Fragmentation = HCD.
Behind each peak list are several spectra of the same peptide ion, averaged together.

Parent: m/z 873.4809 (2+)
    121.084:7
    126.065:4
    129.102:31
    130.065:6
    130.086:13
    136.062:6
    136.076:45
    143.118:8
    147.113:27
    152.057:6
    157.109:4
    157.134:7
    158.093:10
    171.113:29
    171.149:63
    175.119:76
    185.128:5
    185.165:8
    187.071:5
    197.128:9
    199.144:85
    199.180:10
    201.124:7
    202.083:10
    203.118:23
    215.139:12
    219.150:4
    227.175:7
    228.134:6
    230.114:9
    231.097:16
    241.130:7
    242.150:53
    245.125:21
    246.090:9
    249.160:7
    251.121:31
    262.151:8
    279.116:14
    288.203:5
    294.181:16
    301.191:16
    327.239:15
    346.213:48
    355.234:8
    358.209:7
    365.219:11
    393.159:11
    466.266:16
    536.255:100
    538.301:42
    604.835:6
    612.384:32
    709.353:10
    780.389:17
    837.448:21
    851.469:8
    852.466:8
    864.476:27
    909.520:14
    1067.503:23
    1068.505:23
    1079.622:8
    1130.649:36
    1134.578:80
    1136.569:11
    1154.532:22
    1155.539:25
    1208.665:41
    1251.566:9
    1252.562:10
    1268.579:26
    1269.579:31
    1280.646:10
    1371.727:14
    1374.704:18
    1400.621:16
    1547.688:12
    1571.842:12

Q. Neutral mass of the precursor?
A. Multiplying (m/z − 1.00728) by 2 gives a neutral mass of 1744.947 Da.

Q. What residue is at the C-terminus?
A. It is arginine (R).

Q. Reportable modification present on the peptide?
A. None.

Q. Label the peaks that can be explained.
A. 175.119 is y1 +R, 262.151 is y2 +S, 538.301 is y4 +YI, 837.448 is y7 +AVE, 1134.578 is y10 +PAE, 171.113 is b2 +VA, 242.150 is b3 +A, 355.234 is b4 +I, 612.384 is b6 +TR, 909.520 is b9 +PAE, 1079.622 is b11 +AV, 1208.665 is b12 +E, 604.835 is b12++, 1371.727 is b13 +Y, 1571.842 is b15 +IS, 157.109 is y1-H2O, 158.093 is y1-NH3, 245.125 is y2-NH3, 358.209 is y3-NH3, 1374.704 is y12-NH3, 143.118 is a2, 327.239 is a4, 864.476 is precursor-H2O++, 136.076 is immonium Y

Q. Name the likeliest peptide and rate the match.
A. VAAITRPAEAVEYISR
Chance of being right: 0.99

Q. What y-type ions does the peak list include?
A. y1, y2, y4, y7 and y10.